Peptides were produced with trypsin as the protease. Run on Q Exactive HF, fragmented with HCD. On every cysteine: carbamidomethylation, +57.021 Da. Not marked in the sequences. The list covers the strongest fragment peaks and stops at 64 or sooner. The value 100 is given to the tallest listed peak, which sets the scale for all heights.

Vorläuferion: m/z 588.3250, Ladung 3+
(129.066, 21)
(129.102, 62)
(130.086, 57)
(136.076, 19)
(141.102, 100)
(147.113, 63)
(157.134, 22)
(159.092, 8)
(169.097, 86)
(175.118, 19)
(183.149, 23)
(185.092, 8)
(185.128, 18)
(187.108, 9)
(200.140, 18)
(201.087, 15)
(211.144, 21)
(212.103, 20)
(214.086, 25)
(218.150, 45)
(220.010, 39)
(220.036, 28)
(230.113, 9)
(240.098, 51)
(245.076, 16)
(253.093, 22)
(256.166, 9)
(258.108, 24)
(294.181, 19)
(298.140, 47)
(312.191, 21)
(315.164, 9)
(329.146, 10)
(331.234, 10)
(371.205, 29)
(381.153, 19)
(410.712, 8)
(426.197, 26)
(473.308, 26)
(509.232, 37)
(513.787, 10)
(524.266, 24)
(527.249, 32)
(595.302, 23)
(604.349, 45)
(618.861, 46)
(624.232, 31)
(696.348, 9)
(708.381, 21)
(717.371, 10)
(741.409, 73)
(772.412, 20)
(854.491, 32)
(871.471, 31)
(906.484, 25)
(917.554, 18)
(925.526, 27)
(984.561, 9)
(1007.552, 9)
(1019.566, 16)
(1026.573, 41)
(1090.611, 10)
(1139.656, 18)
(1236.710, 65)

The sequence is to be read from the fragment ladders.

In neutral form, the 3+ precursor at m/z 588.3250 has a mass of 1761.953 Da.

Take water plus a proton (19.018) as the start and read the y series from the C-terminus:
y1 147.113: +128.095 = K
y2 218.150: +71.037 = A
y3 331.234: +113.084 = L/I
y5 473.308: +142.074 = a gap consistent with A + A
y6 604.349: +131.041 = M
y7 741.409: +137.060 = H
y8 854.491: +113.082 = L/I
y9 925.526: +71.035 = A
y10 1026.573: +101.047 = T
y11 1139.656: +113.083 = L/I
y12 1236.710: +97.054 = P
The gap from the last y ion to the whole peptide (MH+) is 526.25, which corresponds to an unresolved gap

With a proton (1.007) as the starting point, the b ladder from the N-terminus reads:
b2 169.097: +168.090 = maybe A + P; order not shown
b3 298.140: +129.043 = E
b4 426.197: +128.057 = Q
b5 527.249: +101.052 = T

These steps get as far as <168.090>EQTPLTALHM<142.074>LAK, leaving the gaps open. I and L are not distinguished.

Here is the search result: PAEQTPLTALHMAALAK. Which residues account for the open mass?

168.090 Da is PA, whose residues add up to 168.090.
142.074 Da is AA, whose residues add up to 142.074.
The peptide's calculated mass is 1761.945 Da.

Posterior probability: 99%
Peak identities: 129.102: y1-18, 130.086: y1-17, 141.102: a2, 147.113: y1, 157.134: internal-AL-28, 169.097: b2, 183.149: internal-PL-28, 185.128: internal-AL, 200.140: y2-18, 201.087: internal-AE, 211.144: internal-PL, 212.103: internal-QT-18, 218.150: y2, 230.113: internal-QT, 240.098: internal-EQ-18, 256.166: internal-AAL, 258.108: internal-EQ, 294.181: internal-TPL-18, 298.140: b3, 312.191: internal-TPL, 329.146: internal-AEQ, 331.234: y3, 371.205: y7^2, 426.197: b4, 473.308: y5, 509.232: b5-18, 513.787: y10^2, 527.249: b5, 604.349: y6, 618.861: y12^2, 741.409: y7, 854.491: y8, 925.526: y9, 1026.573: y10, 1139.656: y11, 1236.710: y12